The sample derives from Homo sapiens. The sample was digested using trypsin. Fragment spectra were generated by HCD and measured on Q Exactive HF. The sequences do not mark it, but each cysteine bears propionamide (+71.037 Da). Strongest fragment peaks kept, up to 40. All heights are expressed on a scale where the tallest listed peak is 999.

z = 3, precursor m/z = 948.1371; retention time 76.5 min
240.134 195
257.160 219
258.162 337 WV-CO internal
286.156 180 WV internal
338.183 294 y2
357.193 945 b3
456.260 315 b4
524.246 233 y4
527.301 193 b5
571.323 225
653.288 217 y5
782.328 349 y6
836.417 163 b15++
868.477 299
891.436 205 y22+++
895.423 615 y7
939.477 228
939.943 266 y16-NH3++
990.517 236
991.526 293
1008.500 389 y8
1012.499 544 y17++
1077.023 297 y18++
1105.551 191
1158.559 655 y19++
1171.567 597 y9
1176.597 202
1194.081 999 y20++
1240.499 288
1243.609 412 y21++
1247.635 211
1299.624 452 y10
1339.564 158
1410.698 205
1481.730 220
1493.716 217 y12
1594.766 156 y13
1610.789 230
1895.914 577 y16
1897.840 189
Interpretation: GIWVAYEKPGFTGHQYLLEEGEYR (almost certain, 99%)
PTMs: none; Chemical formula: C133H188N32O38; Error: +4.7 ppm; Intensity explained: 73%; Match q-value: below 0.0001; Residues the ladder does not order: G1-I2, P9-F11, G13-H14, G21-E22, Y23-R24